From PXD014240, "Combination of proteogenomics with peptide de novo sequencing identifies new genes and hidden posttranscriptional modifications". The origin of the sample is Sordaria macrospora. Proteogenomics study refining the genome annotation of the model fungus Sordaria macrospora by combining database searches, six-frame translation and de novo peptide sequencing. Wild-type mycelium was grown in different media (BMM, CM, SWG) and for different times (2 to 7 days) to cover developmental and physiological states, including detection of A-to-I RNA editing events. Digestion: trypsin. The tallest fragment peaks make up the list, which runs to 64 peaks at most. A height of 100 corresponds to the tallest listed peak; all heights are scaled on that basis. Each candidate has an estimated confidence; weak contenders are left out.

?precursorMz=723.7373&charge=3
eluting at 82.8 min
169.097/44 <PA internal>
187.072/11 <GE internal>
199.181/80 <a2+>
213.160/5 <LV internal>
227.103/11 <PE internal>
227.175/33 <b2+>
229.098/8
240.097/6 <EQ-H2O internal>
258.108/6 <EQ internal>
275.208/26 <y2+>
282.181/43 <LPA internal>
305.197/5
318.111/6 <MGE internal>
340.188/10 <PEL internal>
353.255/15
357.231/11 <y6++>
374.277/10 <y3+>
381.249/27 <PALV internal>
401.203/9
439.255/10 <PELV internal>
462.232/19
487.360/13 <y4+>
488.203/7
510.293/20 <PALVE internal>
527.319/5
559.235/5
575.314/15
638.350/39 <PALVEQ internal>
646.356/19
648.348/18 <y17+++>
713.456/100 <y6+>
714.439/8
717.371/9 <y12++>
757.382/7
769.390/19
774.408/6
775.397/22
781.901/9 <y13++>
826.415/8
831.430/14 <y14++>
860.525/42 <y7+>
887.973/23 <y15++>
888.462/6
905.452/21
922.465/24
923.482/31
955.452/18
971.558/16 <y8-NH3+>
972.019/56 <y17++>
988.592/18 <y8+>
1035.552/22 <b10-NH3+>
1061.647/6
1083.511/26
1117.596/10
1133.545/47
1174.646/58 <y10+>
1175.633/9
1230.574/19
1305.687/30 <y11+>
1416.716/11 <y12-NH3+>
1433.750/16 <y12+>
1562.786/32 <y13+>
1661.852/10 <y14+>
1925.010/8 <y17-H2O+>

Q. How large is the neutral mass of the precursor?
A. The value is 2168.190 Da, the product of (m/z − 1.00728) and 3.

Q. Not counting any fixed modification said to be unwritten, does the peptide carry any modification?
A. None to report.

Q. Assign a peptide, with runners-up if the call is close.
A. ILPALVEQMGEQFPELVKK [0.99]